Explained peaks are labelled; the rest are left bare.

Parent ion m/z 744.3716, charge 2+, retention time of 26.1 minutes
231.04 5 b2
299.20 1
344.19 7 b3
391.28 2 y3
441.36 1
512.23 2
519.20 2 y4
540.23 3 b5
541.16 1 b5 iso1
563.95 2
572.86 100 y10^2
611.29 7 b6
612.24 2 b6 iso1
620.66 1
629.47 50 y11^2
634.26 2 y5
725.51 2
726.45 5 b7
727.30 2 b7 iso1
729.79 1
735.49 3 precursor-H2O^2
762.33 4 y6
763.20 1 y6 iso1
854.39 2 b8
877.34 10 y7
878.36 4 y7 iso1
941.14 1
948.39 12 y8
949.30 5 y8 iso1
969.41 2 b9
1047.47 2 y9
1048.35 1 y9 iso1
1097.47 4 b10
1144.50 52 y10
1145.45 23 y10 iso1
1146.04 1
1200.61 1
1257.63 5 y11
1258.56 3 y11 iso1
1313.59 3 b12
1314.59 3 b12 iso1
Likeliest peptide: VMLPVADQDQCIR
Estimated confidence: 0.99
Alternative assignments: none found
Modifications: none
Formula: C62H106N18O20S2
Theoretical neutral mass: 1486.7272 Da
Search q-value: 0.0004
Protein: Haptoglobin (HP, P00738)
Residues: 299-311
Taxon: Homo sapiens
Observed mass: 1486.729 Da
Order not fixed by the main ion series: V1-M2, C11-I12

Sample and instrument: The sample analysed here came from Homo sapiens. Conditions of this sample: material: blood serum; extract: monomeric IgA1 fraction. Peptides were generated by digestion with trypsin. Measured on LTQ Orbitrap Velos. Fragment tolerance: 0.5 m/z.